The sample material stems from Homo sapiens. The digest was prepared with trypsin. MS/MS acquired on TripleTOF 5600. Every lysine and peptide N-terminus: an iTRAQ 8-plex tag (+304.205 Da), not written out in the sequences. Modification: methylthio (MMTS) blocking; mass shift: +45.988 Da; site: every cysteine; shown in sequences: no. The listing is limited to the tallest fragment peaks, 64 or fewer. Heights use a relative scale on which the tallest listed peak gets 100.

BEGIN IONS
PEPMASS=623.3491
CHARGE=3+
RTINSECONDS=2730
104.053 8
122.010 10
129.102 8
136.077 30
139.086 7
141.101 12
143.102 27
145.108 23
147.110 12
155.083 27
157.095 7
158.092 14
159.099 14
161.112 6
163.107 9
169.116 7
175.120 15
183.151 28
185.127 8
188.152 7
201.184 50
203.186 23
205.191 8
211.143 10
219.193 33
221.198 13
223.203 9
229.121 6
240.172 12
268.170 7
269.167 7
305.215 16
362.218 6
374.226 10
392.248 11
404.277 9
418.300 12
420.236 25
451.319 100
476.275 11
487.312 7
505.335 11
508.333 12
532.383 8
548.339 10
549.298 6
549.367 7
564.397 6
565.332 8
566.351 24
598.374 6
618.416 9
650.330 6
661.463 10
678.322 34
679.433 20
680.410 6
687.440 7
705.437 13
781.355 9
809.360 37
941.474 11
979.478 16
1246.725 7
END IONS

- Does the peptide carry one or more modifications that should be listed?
  No reportable modification.

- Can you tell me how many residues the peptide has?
  It has 11 residues.

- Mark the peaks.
  104.053 is Imm-M, 305.215 is whole tag, 392.248 is a1, 420.236 is b1, 451.319 is y1, 548.339 is y2-H2O, 566.351 is y2, 650.330 is a3, 678.322 is b3, 679.433 is y3, 809.360 is b4, 979.478 is b6

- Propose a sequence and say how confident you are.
  DEEMIGPIIDK (0.99)

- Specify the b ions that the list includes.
  b1, b3, b4 and b6.

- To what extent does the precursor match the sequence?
  Since the calculated m/z is 623.3480, the error works out to +1.7 ppm.

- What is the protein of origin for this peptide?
  Obg-like ATPase 1 (OLA1, Q9NTK5), residues 156 to 166.